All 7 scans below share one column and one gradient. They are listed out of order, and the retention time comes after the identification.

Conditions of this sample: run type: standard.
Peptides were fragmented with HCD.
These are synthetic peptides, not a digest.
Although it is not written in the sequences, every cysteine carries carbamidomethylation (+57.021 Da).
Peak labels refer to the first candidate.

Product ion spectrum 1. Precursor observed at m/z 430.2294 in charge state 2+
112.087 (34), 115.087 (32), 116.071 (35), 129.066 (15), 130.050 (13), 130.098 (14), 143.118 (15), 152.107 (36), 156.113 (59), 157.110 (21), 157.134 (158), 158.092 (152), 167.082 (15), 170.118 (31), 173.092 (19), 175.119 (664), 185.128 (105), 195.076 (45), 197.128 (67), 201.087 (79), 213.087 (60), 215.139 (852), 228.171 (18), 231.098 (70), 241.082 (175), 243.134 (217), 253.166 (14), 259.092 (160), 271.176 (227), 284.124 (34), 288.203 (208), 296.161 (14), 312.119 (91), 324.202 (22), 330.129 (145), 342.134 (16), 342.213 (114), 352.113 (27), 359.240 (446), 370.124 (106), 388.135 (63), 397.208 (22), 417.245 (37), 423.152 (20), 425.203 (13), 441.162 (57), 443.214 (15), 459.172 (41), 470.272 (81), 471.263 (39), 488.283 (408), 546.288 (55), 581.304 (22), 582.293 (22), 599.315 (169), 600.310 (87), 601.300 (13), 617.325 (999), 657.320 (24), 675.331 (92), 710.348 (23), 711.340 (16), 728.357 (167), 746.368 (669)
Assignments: 175.119 -> y1 | 288.203 -> y2 | 359.240 -> y3 | 488.283 -> y4 | 617.325 -> y5 | 746.368 -> y6 | 243.134 -> b2 | 157.110 -> y1-H2O | 158.092 -> y1-NH3 | 271.176 -> y2-NH3 | 342.213 -> y3-NH3 | 470.272 -> y4-H2O | 599.315 -> y5-H2O | 728.357 -> y6-H2O | 215.139 -> a2 | 157.134 -> AL-CO internal | 173.092 -> EA-CO internal | 185.128 -> AL internal | 201.087 -> EA internal | 231.098 -> EE-CO internal | 241.082 -> EE-H2O internal | 259.092 -> EE internal | 312.119 -> EEA-H2O internal | 330.129 -> EEA internal | 370.124 -> EEE-H2O internal | 388.135 -> EEE internal | 443.214 -> EEAL internal | 459.172 -> EEEA internal | 112.087 -> R-NH3 immonium
Best match: LEEEALR (secure, 99%)
Eluted at 22.4 min

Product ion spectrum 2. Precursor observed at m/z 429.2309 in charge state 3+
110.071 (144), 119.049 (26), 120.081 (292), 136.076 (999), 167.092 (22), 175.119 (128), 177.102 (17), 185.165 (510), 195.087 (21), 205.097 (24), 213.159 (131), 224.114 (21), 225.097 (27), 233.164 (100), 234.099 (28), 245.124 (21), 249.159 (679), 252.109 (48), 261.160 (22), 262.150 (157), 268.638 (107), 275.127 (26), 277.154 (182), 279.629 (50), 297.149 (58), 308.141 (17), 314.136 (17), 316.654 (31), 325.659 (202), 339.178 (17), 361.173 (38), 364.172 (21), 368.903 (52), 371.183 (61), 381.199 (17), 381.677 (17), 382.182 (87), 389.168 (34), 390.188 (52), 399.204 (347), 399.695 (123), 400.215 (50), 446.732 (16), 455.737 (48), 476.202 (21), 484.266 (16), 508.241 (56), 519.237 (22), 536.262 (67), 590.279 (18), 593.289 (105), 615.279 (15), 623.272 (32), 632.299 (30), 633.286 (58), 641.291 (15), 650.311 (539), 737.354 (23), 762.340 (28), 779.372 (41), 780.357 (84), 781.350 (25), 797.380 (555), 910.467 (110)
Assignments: 175.119 -> y1 | 262.150 -> y2 | 268.638 -> y4²⁺ | 593.289 -> y5 | 297.149 -> y5²⁺ | 650.311 -> y6 | 325.659 -> y6²⁺ | 797.380 -> y7 | 910.467 -> y8 | 455.737 -> y8²⁺ | 213.159 -> b2 | 245.124 -> y2-NH3 | 381.199 -> y3-H2O | 382.182 -> y3-NH3 | 519.237 -> y4-NH3 | 632.299 -> y6-H2O | 633.286 -> y6-NH3 | 316.654 -> y6-H2O²⁺ | 779.372 -> y7-H2O | 780.357 -> y7-NH3 | 390.188 -> y7-H2O²⁺ | 446.732 -> y8-H2O²⁺ | 185.165 -> a2 | 167.092 -> GH-CO internal | 177.102 -> FG-CO internal | 195.087 -> GH internal | 205.097 -> FG internal | 225.097 -> HS internal | 233.164 -> LF-CO internal | 249.159 -> LY-CO internal | 252.109 -> GGH internal | 261.160 -> LF internal | 275.127 -> HH internal | 277.154 -> LY internal | 389.168 -> GGHH internal | 110.071 -> H immonium | 120.081 -> F immonium | 136.076 -> Y immonium
Best match: VLYLFGGHHSR (secure, 99%)
Eluted at 31.6 min

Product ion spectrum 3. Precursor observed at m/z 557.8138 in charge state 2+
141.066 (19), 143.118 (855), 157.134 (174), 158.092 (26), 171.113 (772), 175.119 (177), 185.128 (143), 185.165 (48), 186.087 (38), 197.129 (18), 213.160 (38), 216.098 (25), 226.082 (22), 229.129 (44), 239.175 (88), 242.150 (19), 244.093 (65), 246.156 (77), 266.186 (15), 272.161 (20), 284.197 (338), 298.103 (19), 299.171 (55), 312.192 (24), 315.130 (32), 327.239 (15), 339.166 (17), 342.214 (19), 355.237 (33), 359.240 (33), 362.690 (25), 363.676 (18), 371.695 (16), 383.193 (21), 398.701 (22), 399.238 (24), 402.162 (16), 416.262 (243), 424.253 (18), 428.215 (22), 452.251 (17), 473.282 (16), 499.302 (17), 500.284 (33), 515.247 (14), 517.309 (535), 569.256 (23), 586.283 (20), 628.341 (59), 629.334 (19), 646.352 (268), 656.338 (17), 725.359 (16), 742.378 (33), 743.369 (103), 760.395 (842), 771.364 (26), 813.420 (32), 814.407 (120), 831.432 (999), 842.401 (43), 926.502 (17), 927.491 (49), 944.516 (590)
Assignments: 175.119 -> y1 | 246.156 -> y2 | 359.240 -> y3 | 416.262 -> y4 | 517.309 -> y5 | 646.352 -> y6 | 760.395 -> y7 | 831.432 -> y8 | 944.516 -> y9 | 171.113 -> b2 | 284.197 -> b3 | 355.237 -> b4 | 158.092 -> y1-NH3 | 229.129 -> y2-NH3 | 342.214 -> y3-NH3 | 399.238 -> y4-NH3 | 499.302 -> y5-H2O | 500.284 -> y5-NH3 | 628.341 -> y6-H2O | 742.378 -> y7-H2O | 743.369 -> y7-NH3 | 371.695 -> y7-H2O²⁺ | 813.420 -> y8-H2O | 814.407 -> y8-NH3 | 926.502 -> y9-H2O | 927.491 -> y9-NH3 | 266.186 -> b3-H2O | 452.251 -> b5-NH3 | 143.118 -> a2 | 327.239 -> a4 | 157.134 -> LA-CO internal | 185.128 -> LA internal | 185.165 -> VL-CO internal | 186.087 -> AN internal | 213.160 -> VL internal | 216.098 -> NE-CO internal | 226.082 -> NE-H2O internal | 242.150 -> GLA internal | 244.093 -> NE internal | 272.161 -> TGL internal | 299.171 -> LAN internal | 315.130 -> ANE internal | 402.162 -> NETG internal | 428.215 -> LANE internal
Best match: AVLANETGLAR (secure, 99%)
Eluted at 28.4 min

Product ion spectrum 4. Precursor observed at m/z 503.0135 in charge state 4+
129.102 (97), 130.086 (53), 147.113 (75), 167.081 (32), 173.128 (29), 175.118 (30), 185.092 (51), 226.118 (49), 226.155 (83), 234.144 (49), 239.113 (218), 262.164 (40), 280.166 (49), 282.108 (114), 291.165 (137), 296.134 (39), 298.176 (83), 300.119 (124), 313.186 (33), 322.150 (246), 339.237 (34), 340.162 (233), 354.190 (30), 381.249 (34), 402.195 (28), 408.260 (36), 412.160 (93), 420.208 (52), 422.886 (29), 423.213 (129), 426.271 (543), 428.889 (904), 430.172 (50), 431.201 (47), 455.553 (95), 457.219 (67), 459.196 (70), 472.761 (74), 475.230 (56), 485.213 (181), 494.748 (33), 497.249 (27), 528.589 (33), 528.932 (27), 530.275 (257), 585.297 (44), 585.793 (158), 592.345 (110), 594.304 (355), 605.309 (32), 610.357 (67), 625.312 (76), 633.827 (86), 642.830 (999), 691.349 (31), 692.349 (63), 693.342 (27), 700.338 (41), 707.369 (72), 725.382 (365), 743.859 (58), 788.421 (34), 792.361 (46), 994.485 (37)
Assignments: 147.113 -> y1 | 234.144 -> y2 | 291.165 -> y3 | 420.208 -> y4 | 788.421 -> y8 | 472.761 -> y9²⁺ | 530.275 -> y10²⁺ | 594.304 -> y11²⁺ | 642.830 -> y12²⁺ | 428.889 -> y12³⁺ | 700.338 -> y13²⁺ | 743.859 -> y14²⁺ | 528.589 -> y15³⁺ | 226.155 -> b2 | 313.186 -> b3 | 426.271 -> b4 | 262.164 -> b5²⁺ | 610.357 -> b6 | 725.382 -> b7 | 129.102 -> y1-H2O | 130.086 -> y1-NH3 | 402.195 -> y4-H2O | 585.297 -> y11-H2O²⁺ | 585.793 -> y11-NH3²⁺ | 633.827 -> y12-H2O²⁺ | 408.260 -> b4-H2O | 592.345 -> b6-H2O | 707.369 -> b7-H2O | 354.190 -> b7-H2O²⁺ | 167.081 -> PS-H2O internal | 185.092 -> PS internal | 226.118 -> PQ internal | 280.166 -> PSL-H2O internal | 282.108 -> PSD-H2O internal | 298.176 -> PSL internal | 300.119 -> PSD internal | 497.249 -> PQDR internal
Best match: KPSLPSDPQDRPGTLEGSK (secure, 99%)
Eluted at 23.1 min

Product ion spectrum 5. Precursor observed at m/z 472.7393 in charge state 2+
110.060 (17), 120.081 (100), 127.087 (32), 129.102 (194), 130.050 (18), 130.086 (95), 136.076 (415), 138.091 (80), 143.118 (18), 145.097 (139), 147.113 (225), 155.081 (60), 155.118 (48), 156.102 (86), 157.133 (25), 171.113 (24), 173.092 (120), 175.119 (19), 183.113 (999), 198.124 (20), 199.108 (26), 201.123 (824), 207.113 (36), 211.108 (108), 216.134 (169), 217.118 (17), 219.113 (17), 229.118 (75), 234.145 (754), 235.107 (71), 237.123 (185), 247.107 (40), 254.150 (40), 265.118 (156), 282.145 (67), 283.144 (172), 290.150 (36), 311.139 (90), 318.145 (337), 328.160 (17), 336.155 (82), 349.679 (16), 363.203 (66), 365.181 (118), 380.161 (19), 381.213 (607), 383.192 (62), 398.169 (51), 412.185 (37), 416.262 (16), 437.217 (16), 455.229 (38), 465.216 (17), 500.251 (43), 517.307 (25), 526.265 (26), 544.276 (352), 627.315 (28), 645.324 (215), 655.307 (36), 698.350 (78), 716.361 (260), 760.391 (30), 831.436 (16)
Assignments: 147.113 -> y1 | 234.145 -> y2 | 381.213 -> y3 | 544.276 -> y4 | 645.324 -> y5 | 716.361 -> y6 | 229.118 -> b2 | 129.102 -> y1-H2O | 130.086 -> y1-NH3 | 216.134 -> y2-H2O | 217.118 -> y2-NH3 | 363.203 -> y3-H2O | 526.265 -> y4-H2O | 627.315 -> y5-H2O | 698.350 -> y6-H2O | 349.679 -> y6-H2O²⁺ | 211.108 -> b2-H2O | 282.145 -> b3-H2O | 383.192 -> b4-H2O | 201.123 -> a2 | 143.118 -> VA-CO internal | 145.097 -> AT-CO internal | 155.081 -> AT-H2O internal | 171.113 -> VA internal | 173.092 -> AT internal | 207.113 -> FS-CO internal | 235.107 -> FS internal | 237.123 -> TY-CO internal | 247.107 -> TY-H2O internal | 265.118 -> TY internal | 283.144 -> YF-CO internal | 311.139 -> YF internal | 318.145 -> ATY-H2O internal | 336.155 -> ATY internal | 380.161 -> YFS-H2O internal | 398.169 -> YFS internal | 412.185 -> TYF internal | 120.081 -> F immonium | 136.076 -> Y immonium
Best match: EVATYFSK (secure, 99%)
Eluted at 28.4 min

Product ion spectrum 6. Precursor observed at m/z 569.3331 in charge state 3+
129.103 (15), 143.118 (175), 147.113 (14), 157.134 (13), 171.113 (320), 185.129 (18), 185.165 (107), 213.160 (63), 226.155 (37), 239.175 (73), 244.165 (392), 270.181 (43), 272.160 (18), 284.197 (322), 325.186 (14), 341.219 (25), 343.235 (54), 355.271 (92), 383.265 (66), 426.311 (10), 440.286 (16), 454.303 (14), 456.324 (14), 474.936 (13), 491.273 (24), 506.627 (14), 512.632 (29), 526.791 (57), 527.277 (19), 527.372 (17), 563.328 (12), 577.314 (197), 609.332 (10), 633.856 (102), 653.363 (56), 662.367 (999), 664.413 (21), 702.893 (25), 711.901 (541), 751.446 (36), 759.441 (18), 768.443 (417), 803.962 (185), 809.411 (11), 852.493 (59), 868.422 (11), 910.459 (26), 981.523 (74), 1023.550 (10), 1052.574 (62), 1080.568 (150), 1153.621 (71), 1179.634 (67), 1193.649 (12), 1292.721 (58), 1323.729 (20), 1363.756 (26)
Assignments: 147.113 -> y1 | 244.165 -> y2 | 343.235 -> y3 | 664.413 -> y6 | 751.446 -> y7 | 852.493 -> y8 | 491.273 -> y9²⁺ | 1052.574 -> y10 | 526.791 -> y10²⁺ | 1153.621 -> y11 | 577.314 -> y11²⁺ | 633.856 -> y12²⁺ | 1323.729 -> y13 | 662.367 -> y13²⁺ | 711.901 -> y14²⁺ | 474.936 -> y14³⁺ | 768.443 -> y15²⁺ | 512.632 -> y15³⁺ | 803.962 -> y16²⁺ | 171.113 -> b2 | 284.197 -> b3 | 383.265 -> b4 | 440.286 -> b5 | 1179.634 -> b12 | 1363.756 -> b14 | 129.103 -> y1-H2O | 226.155 -> y2-H2O | 653.363 -> y13-H2O²⁺ | 702.893 -> y14-H2O²⁺ | 759.441 -> y15-H2O²⁺ | 143.118 -> a2 | 355.271 -> a4 | 563.328 -> parent-H2O³⁺ | 157.134 -> AL-CO internal | 185.129 -> AL internal | 185.165 -> LV-CO internal | 213.160 -> LV internal | 270.181 -> LVG internal | 272.160 -> GLT internal | 341.219 -> ALVG internal
Best match: VALVGLTAETSHALVPK (secure, 99%)
Eluted at 42.1 min

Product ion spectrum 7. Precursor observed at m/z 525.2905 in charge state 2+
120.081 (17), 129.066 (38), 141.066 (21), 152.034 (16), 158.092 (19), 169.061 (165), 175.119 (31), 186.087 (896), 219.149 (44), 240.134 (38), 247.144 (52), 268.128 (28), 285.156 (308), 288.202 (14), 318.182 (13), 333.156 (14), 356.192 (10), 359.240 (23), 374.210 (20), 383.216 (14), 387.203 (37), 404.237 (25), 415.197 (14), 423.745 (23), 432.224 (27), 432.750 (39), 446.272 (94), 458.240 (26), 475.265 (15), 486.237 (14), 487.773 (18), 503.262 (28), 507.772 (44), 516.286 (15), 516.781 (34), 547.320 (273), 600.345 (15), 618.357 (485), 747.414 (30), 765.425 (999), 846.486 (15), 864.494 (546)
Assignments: 175.119 -> y1 | 288.202 -> y2 | 359.240 -> y3 | 446.272 -> y4 | 547.320 -> y5 | 618.357 -> y6 | 765.425 -> y7 | 383.216 -> y7²⁺ | 864.494 -> y8 | 432.750 -> y8²⁺ | 186.087 -> b2 | 285.156 -> b3 | 432.224 -> b4 | 503.262 -> b5 | 600.345 -> y6-H2O | 747.414 -> y7-H2O | 374.210 -> y7-H2O²⁺ | 846.486 -> y8-H2O | 423.745 -> y8-H2O²⁺ | 487.773 -> y9-H2O²⁺ | 169.061 -> b2-NH3 | 268.128 -> b3-NH3 | 415.197 -> b4-NH3 | 486.237 -> b5-NH3 | 158.092 -> a2 | 475.265 -> a5 | 516.286 -> parent-H2O²⁺ | 516.781 -> parent-NH3²⁺ | 219.149 -> VF-CO internal | 247.144 -> VF internal | 318.182 -> VFA internal | 120.081 -> F immonium
Best match: GQVFATSAIR (secure, 99%)
Eluted at 30.7 min